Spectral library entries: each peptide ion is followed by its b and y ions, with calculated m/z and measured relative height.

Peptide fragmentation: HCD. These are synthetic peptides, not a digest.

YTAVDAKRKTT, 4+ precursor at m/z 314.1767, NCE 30
120.066,19% y1; 221.113,11% y2; 235.485,23% y6+++; 265.118,13% b2; 317.206,10% y5++; 352.724,100% y6++;
410.238,91% y7++; 459.772,64% y8++; 495.291,62% y9++; 505.309,12% y4; 633.404,20% y5; 704.441,36% y6;
819.468,51% y7

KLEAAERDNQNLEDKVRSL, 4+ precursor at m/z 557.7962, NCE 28
132.102,36% y1; 219.134,8% y2; 242.186,8% b2; 301.703,14% y5++; 359.216,29% y6++; 375.235,6% y3;
423.738,6% y7++; 474.303,16% y4; 480.280,6% y8++; 514.262,8% b9++; 578.291,19% b10++; 596.306,9% y15+++;
602.398,7% y5; 619.985,20% y16+++; 635.313,27% b11++; 663.000,94% y17+++; 691.855,14% b12++; 700.694,100% y18+++;
715.865,6% y12++; 717.425,26% y6; 813.890,13% b14++; 846.468,16% y7; 929.474,9% y16++

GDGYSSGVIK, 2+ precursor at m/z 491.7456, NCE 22
147.113,14% y1; 173.056,23% b2; 230.077,10% b3; 260.197,8% y2; 393.140,10% b4; 405.721,9% y8++;
416.287,4% y4; 463.235,12% y9++; 503.319,15% y5; 590.351,100% y6; 753.414,8% y7; 810.436,31% y8

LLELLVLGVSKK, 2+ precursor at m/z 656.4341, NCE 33
147.113,23% y1; 227.175,100% b2; 275.208,2% y2; 356.218,27% b3; 362.240,5% y3; 461.308,2% y4;
469.302,11% b4; 518.330,15% y5; 543.350,9% y10++; 582.386,4% b5; 599.892,8% y11++; 631.414,11% y6;
681.455,2% b6; 730.482,19% y7; 843.566,15% y8; 956.650,9% y9; 1085.693,17% y10

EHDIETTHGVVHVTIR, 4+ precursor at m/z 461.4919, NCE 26
175.119,9% y1; 244.663,14% y4++; 267.109,34% b2; 288.203,12% y2; 313.193,28% y5++; 339.870,33% y9+++;
362.727,8% y6++; 373.552,6% y10+++; 382.136,10% b3; 389.251,100% y3; 407.235,19% y11+++; 440.772,55% y8++;
450.249,18% y12+++; 452.549,16% b12+++; 482.212,2% b8++; 487.944,16% y13+++; 488.319,73% y4; 495.220,7% b4;
509.301,56% y9++; 510.723,6% b9++; 526.286,55% y14+++; 559.825,17% y10++; 571.973,5% y15+++; 609.791,21% b11++;
610.349,15% y11++; 624.262,9% b5; 625.378,14% y5; 674.870,49% y12++; 678.321,12% b12++; 724.446,8% y6;
725.310,3% b6; 823.515,3% y7; 880.536,10% y8; 1218.575,2% b11

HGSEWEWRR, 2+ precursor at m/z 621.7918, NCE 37
175.119,100% y1; 195.088,84% b2; 282.120,12% b3; 411.162,16% b4; 416.714,11% y5++; 517.299,13% y3;
524.752,6% y7++; 553.262,21% y8++; 597.242,8% b5; 726.284,17% b6; 832.421,9% y5; 1068.465,20% b8;
1105.517,15% y8

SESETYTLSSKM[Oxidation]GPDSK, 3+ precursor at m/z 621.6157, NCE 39
147.113,13% y1; 217.082,100% b2; 234.145,41% y2; 304.114,6% b3; 349.172,4% y3; 446.225,10% y4;
476.724,5% y9++; 503.246,29% y5; 533.266,2% y10++; 583.790,5% y11++; 650.281,14% y6; 665.321,6% y12++;
715.845,3% y13++; 778.376,6% y7; 823.883,1% y15++; 865.408,9% y8; 952.440,22% y9; 1065.525,10% y10;
1166.572,8% y11; 1329.635,2% y12